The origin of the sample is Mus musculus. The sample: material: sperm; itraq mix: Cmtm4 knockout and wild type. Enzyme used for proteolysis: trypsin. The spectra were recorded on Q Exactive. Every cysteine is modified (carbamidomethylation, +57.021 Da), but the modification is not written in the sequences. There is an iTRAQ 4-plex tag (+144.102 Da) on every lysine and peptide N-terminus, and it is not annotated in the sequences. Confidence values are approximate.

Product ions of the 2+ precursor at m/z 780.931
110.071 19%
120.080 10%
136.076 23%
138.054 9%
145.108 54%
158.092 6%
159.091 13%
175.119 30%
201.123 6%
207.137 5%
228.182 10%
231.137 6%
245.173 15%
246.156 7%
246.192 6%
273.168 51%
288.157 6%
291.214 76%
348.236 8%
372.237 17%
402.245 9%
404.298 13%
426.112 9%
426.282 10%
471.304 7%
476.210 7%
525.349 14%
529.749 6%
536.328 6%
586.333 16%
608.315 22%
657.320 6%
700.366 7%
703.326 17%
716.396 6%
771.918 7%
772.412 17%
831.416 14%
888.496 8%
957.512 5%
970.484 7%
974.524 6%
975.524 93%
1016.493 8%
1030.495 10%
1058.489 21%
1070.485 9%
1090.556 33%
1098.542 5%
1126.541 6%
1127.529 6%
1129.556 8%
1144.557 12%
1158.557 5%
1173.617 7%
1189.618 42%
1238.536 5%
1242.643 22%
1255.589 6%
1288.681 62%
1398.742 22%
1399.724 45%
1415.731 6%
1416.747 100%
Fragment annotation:
- y1 +K, 291.214
- y2 +I, 404.298
- y6, 888.496
- y7 +S, 975.524
- y8 +D, 1090.556
- y9 +V, 1189.618
- y10 +V, 1288.681
- b1 +Q, 273.168
- b2 +V, 372.237
- b3 +V, 471.304
- b4 +D, 586.333
- b8, 1058.489
- y7-H2O, 957.512
- a1, 245.173
- a8, 1030.495
- p-H2O^2, 771.918
- p-NH3^2, 772.412
- immonium Y, 136.076
- intact tag, 145.108
Best hit: QVVDSAYEVIK with a sodium ion in place of a proton (+21.982 Da); the site is not settled, fairly high
Source protein: L-lactate dehydrogenase A chain (Ldha, P06151)
Location: 233-243
Taxon: Mus musculus